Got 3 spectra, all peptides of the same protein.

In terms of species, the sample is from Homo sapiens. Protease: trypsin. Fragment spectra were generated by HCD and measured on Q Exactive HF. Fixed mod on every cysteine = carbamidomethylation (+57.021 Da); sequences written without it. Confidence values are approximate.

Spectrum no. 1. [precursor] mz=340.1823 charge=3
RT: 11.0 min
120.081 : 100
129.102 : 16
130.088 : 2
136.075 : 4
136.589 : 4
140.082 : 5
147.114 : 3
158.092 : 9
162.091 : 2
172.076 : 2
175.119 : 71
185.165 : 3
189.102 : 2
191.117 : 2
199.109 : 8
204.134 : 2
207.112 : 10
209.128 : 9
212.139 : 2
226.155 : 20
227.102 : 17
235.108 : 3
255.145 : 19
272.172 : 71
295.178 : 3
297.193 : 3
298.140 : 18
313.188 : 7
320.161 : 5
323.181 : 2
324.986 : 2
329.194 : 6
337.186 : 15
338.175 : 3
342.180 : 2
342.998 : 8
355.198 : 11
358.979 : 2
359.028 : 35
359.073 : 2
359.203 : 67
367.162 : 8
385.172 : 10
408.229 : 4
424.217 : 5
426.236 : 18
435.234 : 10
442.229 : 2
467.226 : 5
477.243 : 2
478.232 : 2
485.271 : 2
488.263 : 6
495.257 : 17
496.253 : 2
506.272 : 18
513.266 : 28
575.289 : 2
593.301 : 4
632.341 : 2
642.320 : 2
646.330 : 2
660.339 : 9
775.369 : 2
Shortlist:
1. KPEASFSPR	very strong
Peaks accounted for: 120.08 imm. F, 136.59 y2++, 158.09 y1-NH3, 175.12 y1, 199.11 internal PE-CO, 207.11 internal SF-CO, 209.13 b2-NH3, 226.16 b2, 227.10 internal PE, 235.11 internal SF, 255.15 y2-NH3, 272.17 y2, 298.14 internal PEA, 337.19 b3-H2O, 338.18 b3-NH3, 342.18 y3-NH3, 355.20 b3, 359.20 y3, 385.17 internal PEAS, 408.23 b4-H2O, 426.24 b4, 485.27 a5, 488.26 y4-H2O, 495.26 b5-H2O, 506.27 y4, 513.27 b5, 575.29 y5-H2O, 593.30 y5, 632.34 a6, 642.32 b6-H2O, 646.33 y6-H2O, 660.34 b6, 775.37 y7-H2O

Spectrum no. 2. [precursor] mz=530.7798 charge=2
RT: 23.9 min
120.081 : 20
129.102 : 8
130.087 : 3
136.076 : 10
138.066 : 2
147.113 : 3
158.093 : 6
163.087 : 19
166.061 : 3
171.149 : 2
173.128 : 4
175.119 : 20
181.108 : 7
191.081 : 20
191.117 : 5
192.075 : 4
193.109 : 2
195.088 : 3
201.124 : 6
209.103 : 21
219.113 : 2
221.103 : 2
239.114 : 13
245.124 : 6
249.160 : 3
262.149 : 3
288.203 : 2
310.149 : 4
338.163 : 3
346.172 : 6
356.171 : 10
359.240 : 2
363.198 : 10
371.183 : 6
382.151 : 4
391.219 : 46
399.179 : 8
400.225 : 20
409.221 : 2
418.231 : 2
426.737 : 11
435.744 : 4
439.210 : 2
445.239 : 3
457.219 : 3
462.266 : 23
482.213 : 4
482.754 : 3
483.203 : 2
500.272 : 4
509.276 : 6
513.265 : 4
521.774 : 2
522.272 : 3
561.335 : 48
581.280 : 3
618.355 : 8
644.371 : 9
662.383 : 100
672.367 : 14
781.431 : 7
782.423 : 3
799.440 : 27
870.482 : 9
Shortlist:
1. [Carbamyl]-FAHTVVTSR	strong
Peaks accounted for: 120.08 imm. F, 158.09 y1-NH3, 163.09 a1, 173.13 internal TV-CO, 175.12 y1, 181.11 internal AH-CO, 191.08 b1, 201.12 internal TV, 209.10 internal AH, 221.10 internal HT-H2O, 239.11 internal HT, 245.12 y2-NH3, 262.15 y2, 310.15 internal AHT, 346.17 y3-NH3, 363.20 y3, 371.18 a3, 391.22 y7-H2O++, 399.18 b3, 400.23 y7++, 409.22 internal AHTV, 426.74 y8-H2O++, 435.74 y8++, 445.24 y4-NH3, 462.27 y4, 482.21 b4-H2O, 521.77 precursor-H2O++, 522.27 precursor-NH3++, 561.34 y5, 581.28 b5-H2O, 644.37 y6-H2O, 662.38 y6, 781.43 y7-H2O, 799.44 y7, 870.48 y8

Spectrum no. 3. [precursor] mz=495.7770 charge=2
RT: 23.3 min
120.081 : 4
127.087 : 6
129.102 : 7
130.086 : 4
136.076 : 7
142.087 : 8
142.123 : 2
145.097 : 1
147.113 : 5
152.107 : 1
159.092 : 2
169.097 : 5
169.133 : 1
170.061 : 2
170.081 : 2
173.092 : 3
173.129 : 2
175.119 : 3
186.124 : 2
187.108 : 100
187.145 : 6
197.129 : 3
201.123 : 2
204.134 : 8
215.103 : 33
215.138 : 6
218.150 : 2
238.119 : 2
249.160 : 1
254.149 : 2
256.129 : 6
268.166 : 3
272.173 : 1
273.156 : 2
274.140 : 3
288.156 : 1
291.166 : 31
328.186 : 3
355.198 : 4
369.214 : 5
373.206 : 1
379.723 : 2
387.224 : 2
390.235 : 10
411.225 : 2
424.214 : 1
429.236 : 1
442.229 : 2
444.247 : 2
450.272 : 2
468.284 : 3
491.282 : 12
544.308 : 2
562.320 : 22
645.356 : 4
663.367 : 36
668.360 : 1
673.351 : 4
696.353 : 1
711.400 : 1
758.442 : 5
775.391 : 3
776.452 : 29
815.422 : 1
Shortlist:
1. DVLTATVSGK	very strong
Peaks accounted for: 129.10 y1-H2O, 130.09 y1-NH3, 145.10 internal TA-CO, 147.11 y1, 173.09 internal TA, 173.13 internal TV-CO, 186.12 y2-H2O, 187.11 a2, 187.15 internal LT-CO, 197.13 internal LT-H2O, 201.12 internal TV, 204.13 y2, 215.10 b2, 215.14 internal LT, 273.16 y3-H2O, 274.14 y3-NH3, 288.16 internal TVS, 291.17 y3, 328.19 b3, 373.21 y4-NH3, 379.72 y8-H2O++, 387.22 internal LTAT, 390.24 y4, 411.23 b4-H2O, 429.24 b4, 491.28 y5, 544.31 y6-H2O, 562.32 y6, 645.36 y7-H2O, 663.37 y7, 758.44 y8-H2O, 776.45 y8

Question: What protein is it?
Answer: Inter-alpha-trypsin inhibitor heavy chain H4 (ITIH4, Q14624).

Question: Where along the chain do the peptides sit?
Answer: FAHTVVTSR (48-56), DVLTATVSGK (503-512), KPEASFSPR (636-644).

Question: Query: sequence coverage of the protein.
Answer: Out of 930 residues, 28; that is 3%.